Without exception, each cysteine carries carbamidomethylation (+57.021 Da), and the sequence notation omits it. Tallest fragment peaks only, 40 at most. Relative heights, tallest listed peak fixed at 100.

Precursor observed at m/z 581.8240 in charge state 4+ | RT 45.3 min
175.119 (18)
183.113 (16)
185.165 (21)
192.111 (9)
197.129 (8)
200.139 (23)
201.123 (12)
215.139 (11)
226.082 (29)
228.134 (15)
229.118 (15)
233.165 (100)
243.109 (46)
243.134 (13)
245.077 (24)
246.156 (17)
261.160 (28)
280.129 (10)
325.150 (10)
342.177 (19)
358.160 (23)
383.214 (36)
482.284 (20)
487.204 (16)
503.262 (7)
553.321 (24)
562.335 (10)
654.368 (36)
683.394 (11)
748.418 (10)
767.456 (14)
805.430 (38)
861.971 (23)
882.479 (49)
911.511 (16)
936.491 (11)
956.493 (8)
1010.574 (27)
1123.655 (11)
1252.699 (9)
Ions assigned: y1 +R at 175.12, y2 +A at 246.16, y3 +H at 383.21, y3^2 at 192.11, y4 +V at 482.28, y5 +A at 553.32, y6 +T at 654.37, y7 +I at 767.46, y8 +D at 882.48, y9 +K at 1010.57, y10 +L at 1123.66, y10^2 at 562.34, y11 +E at 1252.70, y12^2 +L at 683.39, y14^2 +DE at 805.43, y15^2 +I at 861.97, y16^2 +V at 911.51, b2 +FL at 261.16, b4 +NQ at 503.26, a2 at 233.17, int(IT-H2O) at 197.13, int(LN-CO) at 200.14, int(ID-CO) at 201.12, int(IT) at 215.14, int(LN) at 228.13, int(ID) at 229.12, int(NQ) at 243.11, int(EL) at 243.13, int(DE) at 245.08, int(NQV) at 342.18, int(IDE) at 358.16, int(DELE) at 487.20
Match: FLNQVIDELELKDITAVHAR - 0.99
Modified residues: none
Molecular formula: C104H170N28O32
Calculated monoisotopic mass: 2323.2536 Da
Precursor error: +5.7 ppm
Intensity explained: 86%
Backbone bonds with an ion: 16 of 19
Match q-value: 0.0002
Species: Roseburia intestinalis

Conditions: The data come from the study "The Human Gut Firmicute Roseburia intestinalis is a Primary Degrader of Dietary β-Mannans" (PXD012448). The origin of the sample is Roseburia intestinalis L1-82. The study asks how the gut Firmicute Roseburia intestinalis degrades dietary β-mannans. Cultures grown on YCFA with glucose or acetylated galactoglucomannan (AcGGM) as sole carbon source were compared by label-free proteomics of gel-fractionated proteins. Conditions of this sample: strain: L1-82; genome: PRJNA30005; medium: YCFA with 0.5% acetylated galactoglucomannan; time: mid-exponential phase. Cleavage enzyme: trypsin. Fragment spectra were generated by HCD and measured on Q Exactive.